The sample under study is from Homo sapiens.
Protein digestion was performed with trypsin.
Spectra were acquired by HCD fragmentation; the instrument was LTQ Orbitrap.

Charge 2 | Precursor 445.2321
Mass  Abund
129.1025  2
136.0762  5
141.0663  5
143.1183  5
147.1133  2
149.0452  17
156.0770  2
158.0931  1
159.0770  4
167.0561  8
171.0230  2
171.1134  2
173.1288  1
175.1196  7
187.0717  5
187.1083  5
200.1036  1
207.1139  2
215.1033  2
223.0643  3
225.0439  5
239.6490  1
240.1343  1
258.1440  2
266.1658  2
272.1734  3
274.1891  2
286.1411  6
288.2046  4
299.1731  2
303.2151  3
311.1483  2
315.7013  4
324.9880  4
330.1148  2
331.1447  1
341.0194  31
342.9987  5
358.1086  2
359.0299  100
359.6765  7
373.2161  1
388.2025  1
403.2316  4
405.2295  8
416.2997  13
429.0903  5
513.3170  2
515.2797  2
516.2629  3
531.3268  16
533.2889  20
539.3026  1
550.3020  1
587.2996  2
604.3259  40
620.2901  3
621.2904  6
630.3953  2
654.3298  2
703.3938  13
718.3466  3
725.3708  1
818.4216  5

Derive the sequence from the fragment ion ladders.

In neutral form, the 2+ precursor at m/z 445.2321 has a mass of 888.450 Da.

y ions read from the C-terminal end; the starting point is water plus a proton (19.018):
y1 175.1196: +156.1018 = R
y2 274.1891: +99.0695 = V
y3 405.2295: +131.0404 = M
y4 533.2889: +128.0594 = Q
y5 604.3259: +71.0370 = A
y6 703.3938: +99.0679 = V
y7 818.4216: +115.0278 = D
The gap from the last y ion to the whole peptide (MH+) is 71.04, which corresponds to A

With a proton (1.007) as the starting point, the b ladder from the N-terminus reads:
b? 187.0717: +186.0644 = perhaps W, or A + D, or E + G (order unknown)
b? 286.1411: +99.0694 = V

The matched peptide is ADVAQMVR, calculated mass 888.449 Da.

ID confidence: high, 99%
Matched peaks: 175.1196 y1, 274.1891 y2, 405.2295 y3, 533.2889 y4, 604.3259 y5, 703.3938 y6, 818.4216 y7, 187.0717 b2, 286.1411 b3, 158.0931 y1-NH3, 388.2025 y3-NH3, 515.2797 y4-H2O, 516.2629 y4-NH3, 587.2996 y5-NH3, 159.0770 a2, 258.1440 a3, 299.1731 int VAQ, 331.1447 int AQM